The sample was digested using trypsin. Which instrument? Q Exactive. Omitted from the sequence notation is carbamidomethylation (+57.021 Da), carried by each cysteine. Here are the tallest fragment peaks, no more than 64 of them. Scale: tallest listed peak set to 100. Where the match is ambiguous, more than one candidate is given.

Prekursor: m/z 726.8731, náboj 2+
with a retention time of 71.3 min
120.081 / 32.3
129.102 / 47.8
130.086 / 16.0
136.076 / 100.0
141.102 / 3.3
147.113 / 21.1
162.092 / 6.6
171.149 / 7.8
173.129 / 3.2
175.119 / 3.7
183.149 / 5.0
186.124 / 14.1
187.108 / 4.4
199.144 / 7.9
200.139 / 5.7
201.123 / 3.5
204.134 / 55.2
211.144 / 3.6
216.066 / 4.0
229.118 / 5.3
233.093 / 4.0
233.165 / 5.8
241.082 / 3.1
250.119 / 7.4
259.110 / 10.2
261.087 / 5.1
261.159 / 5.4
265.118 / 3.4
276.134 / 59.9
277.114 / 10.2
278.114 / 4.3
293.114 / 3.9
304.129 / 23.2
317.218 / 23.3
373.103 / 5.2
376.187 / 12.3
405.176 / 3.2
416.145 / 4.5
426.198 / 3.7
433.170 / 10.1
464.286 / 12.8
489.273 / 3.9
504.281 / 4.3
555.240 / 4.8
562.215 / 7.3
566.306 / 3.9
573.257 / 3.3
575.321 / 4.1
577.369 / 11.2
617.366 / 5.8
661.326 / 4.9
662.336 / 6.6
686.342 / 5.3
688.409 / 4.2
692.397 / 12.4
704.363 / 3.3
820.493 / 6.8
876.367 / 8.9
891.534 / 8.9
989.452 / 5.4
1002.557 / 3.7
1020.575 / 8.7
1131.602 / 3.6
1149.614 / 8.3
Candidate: (+26.02)-NYEEAKDLFLGK, high
Modified residues: an acetaldehyde adduct on the N-terminus | Monoisotopic mass: 1451.7296 Da | Share of listed intensity explained: 80% | Neutral mass: 1451.732 Da | Order not shown by the fragments: N1-Y2
Identified fragments: y1 (147.113) | y2 (204.134) | y3 (317.218) | y4 (464.286) | y5 (577.369) | y6 (692.397) | y7 (820.493) | y8 (891.534) | y9 (1020.575) | y10 (1149.614) | b2 (304.129) | b3 (433.170) | b4 (562.215) | b7 (876.367) | b8 (989.452) | y1-H2O (129.102) | y1-NH3 (130.086) | y2-H2O (186.124) | y2-NH3 (187.108) | y9-H2O (1002.557) | y10-H2O (1131.602) | y10-H2O^2+ (566.306) | b3-NH3 (416.145) | a2 (276.134) | a3 (405.176) | AK internal (200.139) | DL-CO internal (201.123) | DL internal (229.118) | LF-CO internal (233.165) | LF internal (261.159) | YE-CO internal (265.118) | YE internal (293.114) | DLF internal (376.187) | DLFL internal (489.273) | KDLF internal (504.281) | imm(F) (120.081) | imm(Y) (136.076)